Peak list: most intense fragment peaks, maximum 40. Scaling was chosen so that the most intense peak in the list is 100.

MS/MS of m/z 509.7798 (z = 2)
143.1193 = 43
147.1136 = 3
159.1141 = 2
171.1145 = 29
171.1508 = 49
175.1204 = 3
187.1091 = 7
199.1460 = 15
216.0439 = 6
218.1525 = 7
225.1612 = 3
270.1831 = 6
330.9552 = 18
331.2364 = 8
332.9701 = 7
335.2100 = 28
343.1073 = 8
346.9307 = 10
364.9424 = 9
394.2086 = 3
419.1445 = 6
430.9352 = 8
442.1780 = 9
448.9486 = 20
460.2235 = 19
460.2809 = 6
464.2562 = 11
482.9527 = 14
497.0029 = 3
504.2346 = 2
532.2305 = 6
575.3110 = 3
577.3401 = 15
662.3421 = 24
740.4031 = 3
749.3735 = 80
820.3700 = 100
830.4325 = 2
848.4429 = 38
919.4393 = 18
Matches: {"GLVSSDELAK": "90%"}
Molecular formula: C43H75N11O17; Precursor error: +10.6 ppm; Explained intensity: 39%; Backbone bonds with an ion: 8 of 9; Precursor neutral mass: 1017.545 Da
Annotated peaks:
ion	m/z
a2	143.1193
y1	147.1136
b2	171.1145
y2	218.1525
b3	270.1831
y3	331.2364
int SSDE	419.1445
y4	460.2809
y5	575.3110
y6	662.3421
y7	749.3735
y8-H2O	830.4325
y8	848.4429

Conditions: This sample is of Homo sapiens origin. Cleaved with trypsin. Which fragmentation method? HCD.